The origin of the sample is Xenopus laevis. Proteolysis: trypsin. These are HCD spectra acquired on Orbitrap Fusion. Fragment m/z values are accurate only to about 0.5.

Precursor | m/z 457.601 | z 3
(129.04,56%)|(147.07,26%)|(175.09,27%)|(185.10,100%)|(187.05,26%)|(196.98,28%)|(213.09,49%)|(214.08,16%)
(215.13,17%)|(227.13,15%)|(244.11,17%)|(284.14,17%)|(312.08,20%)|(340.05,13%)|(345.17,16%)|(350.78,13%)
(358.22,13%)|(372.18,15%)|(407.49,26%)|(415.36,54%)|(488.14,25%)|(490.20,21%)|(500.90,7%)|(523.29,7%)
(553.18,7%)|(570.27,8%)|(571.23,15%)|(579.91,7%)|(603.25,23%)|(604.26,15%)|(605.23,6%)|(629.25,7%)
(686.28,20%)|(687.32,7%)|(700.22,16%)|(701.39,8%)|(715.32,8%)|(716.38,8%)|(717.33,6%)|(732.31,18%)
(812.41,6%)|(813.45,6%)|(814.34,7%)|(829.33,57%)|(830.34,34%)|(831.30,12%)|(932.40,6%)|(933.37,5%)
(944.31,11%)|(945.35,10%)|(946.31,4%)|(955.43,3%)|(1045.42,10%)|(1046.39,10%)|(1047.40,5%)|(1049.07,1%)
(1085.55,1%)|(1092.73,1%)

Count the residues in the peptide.
12 residues in total.

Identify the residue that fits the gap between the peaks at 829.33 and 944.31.
The residue matching the gap of 114.98 is aspartate (D), residue mass 115.03.

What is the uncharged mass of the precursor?
Neutral mass: 1369.781 Da; formula: (m/z − 1.00728) × 3.

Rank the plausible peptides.
1. IVLTDPEINTKK | very strong

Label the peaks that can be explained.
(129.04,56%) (y1-H2O)|(147.07,26%) (y1)|(175.09,27%) (unassigned)|(185.10,100%) (a2)|(187.05,26%) (unassigned)|(196.98,28%) (unassigned)|(213.09,49%) (b2)|(214.08,16%) (unassigned)
(215.13,17%) (unassigned)|(227.13,15%) (unassigned)|(244.11,17%) (unassigned)|(284.14,17%) (unassigned)|(312.08,20%) (unassigned)|(340.05,13%) (unassigned)|(345.17,16%) (unassigned)|(350.78,13%) (unassigned)
(358.22,13%) (unassigned)|(372.18,15%) (unassigned)|(407.49,26%) (unassigned)|(415.36,54%) (y7^2)|(488.14,25%) (unassigned)|(490.20,21%) (y4)|(500.90,7%) (unassigned)|(523.29,7%) (y9^2)
(553.18,7%) (unassigned)|(570.27,8%) (unassigned)|(571.23,15%) (y10-NH3^2 or y10-H2O^2)|(579.91,7%) (y10^2)|(603.25,23%) (y5)|(604.26,15%) (unassigned)|(605.23,6%) (unassigned)|(629.25,7%) (y11^2)
(686.28,20%) (unassigned)|(687.32,7%) (unassigned)|(700.22,16%) (unassigned)|(701.39,8%) (unassigned)|(715.32,8%) (y6-NH3)|(716.38,8%) (unassigned)|(717.33,6%) (unassigned)|(732.31,18%) (y6)
(812.41,6%) (y7-NH3)|(813.45,6%) (unassigned)|(814.34,7%) (unassigned)|(829.33,57%) (y7)|(830.34,34%) (y7 M+1)|(831.30,12%) (unassigned)|(932.40,6%) (unassigned)|(933.37,5%) (unassigned)
(944.31,11%) (y8)|(945.35,10%) (unassigned)|(946.31,4%) (unassigned)|(955.43,3%) (unassigned)|(1045.42,10%) (y9)|(1046.39,10%) (unassigned)|(1047.40,5%) (unassigned)|(1049.07,1%) (unassigned)
(1085.55,1%) (unassigned)|(1092.73,1%) (unassigned)

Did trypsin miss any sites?
The count is 1, after K11.

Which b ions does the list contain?
b2.